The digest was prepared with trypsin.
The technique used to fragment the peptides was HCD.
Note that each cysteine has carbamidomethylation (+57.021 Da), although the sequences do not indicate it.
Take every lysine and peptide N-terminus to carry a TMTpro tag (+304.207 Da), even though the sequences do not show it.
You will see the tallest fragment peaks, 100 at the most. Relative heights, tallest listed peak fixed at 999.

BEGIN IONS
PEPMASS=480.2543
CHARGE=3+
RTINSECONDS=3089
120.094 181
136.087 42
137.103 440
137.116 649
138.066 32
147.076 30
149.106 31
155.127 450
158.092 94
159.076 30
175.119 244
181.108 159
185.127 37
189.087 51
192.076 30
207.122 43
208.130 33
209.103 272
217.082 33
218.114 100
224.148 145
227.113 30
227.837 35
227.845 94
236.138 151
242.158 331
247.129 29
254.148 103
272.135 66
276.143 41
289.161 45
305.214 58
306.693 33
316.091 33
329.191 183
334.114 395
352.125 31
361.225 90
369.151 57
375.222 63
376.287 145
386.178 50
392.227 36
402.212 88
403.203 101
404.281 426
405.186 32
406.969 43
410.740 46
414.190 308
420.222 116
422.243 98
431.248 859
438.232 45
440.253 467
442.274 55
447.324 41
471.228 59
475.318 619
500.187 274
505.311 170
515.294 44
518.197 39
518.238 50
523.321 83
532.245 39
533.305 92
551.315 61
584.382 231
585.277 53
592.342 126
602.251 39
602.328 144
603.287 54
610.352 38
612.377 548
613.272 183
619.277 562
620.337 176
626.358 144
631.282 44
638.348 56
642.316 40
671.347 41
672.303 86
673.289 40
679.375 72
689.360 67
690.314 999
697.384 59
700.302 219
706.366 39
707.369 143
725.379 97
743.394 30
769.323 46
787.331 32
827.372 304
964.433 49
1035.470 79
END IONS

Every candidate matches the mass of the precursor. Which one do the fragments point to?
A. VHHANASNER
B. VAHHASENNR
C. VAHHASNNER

B fits best. Ion types: b and y; matched: 6 for A, 17 for B and 15 for C.

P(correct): 0.99
Fragment matches: 690.314 is y6; 475.318 is b2; 619.277 is y5; 612.377 is b3; 404.281 is b1; 414.190 is y7^2+; 827.372 is y7; 175.119 is y1; 584.382 is a3; 376.287 is a1; 403.203 is y3; 158.092 is y1-NH3; 672.303 is y6-H2O; 1035.470 is y9; 272.135 is y2-NH3; 375.222 is b4^2+; 305.214 is cleaved tag; 518.238 is y9^2+; 386.178 is y3-NH3; 964.433 is y8; 410.740 is b5^2+; 289.161 is y2; 447.324 is a2; 673.289 is y6-NH3; 602.251 is y5-NH3; 532.245 is y4; 306.693 is b3^2+; 405.186 is y7-H2O^2+